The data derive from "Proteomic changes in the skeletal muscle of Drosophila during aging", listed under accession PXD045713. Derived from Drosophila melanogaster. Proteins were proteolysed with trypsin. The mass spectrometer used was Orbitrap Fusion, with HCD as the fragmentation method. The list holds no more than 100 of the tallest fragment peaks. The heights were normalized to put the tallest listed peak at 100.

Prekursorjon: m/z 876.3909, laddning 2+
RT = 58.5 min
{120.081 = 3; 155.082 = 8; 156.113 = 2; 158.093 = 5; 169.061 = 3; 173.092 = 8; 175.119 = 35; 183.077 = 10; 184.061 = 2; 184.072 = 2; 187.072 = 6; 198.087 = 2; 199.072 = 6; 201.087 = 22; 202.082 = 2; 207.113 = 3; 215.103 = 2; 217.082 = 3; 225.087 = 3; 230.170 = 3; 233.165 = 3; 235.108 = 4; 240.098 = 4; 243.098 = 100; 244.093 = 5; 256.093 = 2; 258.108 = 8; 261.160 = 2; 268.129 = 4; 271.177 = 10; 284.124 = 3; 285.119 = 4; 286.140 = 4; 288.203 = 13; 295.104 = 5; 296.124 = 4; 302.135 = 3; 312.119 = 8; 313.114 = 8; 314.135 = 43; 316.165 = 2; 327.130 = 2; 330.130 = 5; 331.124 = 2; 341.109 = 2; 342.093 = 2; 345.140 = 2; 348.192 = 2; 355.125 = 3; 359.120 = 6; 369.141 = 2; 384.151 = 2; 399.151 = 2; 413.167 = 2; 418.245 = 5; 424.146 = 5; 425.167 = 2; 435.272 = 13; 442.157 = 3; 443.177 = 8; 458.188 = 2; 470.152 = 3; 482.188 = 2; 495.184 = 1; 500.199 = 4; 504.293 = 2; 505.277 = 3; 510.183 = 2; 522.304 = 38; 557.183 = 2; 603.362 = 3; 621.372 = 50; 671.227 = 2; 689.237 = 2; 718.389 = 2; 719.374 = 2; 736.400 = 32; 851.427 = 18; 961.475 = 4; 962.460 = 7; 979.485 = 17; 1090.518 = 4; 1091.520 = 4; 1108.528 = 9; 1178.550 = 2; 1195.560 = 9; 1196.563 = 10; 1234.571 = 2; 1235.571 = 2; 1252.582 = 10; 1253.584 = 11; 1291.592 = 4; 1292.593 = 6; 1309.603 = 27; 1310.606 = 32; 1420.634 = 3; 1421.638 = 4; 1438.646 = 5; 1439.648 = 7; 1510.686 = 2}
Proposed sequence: (ac)-AEAEGGSEQDDVSFLR, 0.99
Chemical formula: C72H110N20O31
Share of listed intensity explained: 90%
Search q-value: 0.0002
Precursor neutral mass: 1750.767 Da
Residues whose order the peaks leave open: A1-E2
Fragment matches: 243.098 [b2], 621.372 [y5], 314.135 [b3], 522.304 [y4], 175.119 [y1], 736.400 [y6], 1310.606 [y12 13C], 1309.603 [y12], 201.087 [EA internal], 851.427 [y7], 979.485 [y8], 288.203 [y2], 435.272 [y3], 1253.584 [y11 13C], 1252.582 [y11], 1196.563 [y10 13C], 271.177 [y2-NH3], 183.077 [EA-H2O internal], 1108.528 [y9], 1195.560 [y10], 173.092 [EA-CO internal], 443.177 [b4], 258.108 [EQ internal], 312.119 [EAE-H2O internal], 1439.648 [y13 13C], 962.460 [y8-NH3], 199.072 [SE-H2O internal], 359.120 [QDD internal], 1292.593 [y12-H2O 13C], 187.072 [EG internal], 330.130 [EAE internal], 1438.646 [y13], 418.245 [y3-NH3], 244.093 [QD internal], 158.093 [y1-NH3], 296.124 [b3-H2O], 500.199 [b5], 1091.520 [y9-H2O 13C], 1291.592 [y12-H2O], 1090.518 [y9-H2O], 240.098 [EQ-H2O internal], 235.108 [SF internal], 286.140 [a3], 1421.638 [y13-H2O 13C], 961.475 [y8-H2O], 505.277 [y4-NH3], 284.124 [DVS-H2O internal], 225.087 [b2-H2O], 217.082 [SE internal], 603.362 [y5-H2O], 1420.634 [y13-H2O], 120.081 [immonium F], 302.135 [DVS internal], 233.165 [FL-CO internal], 207.113 [SF-CO internal], 169.061 [EG-H2O internal], 425.167 [b4-H2O], 184.072 [GGS-H2O internal], 202.082 [GGS internal], 1235.571 [y11-H2O 13C], 718.389 [y6-H2O], 215.103 [a2], 327.130 [SEQ-H2O internal], 719.374 [y6-NH3], 458.188 [QDDV internal], 482.188 [b5-H2O], 331.124 [EGGS internal], 261.160 [FL internal], 1234.571 [y11-H2O], 348.192 [SFL internal], 345.140 [SEQ internal], 504.293 [y4-H2O]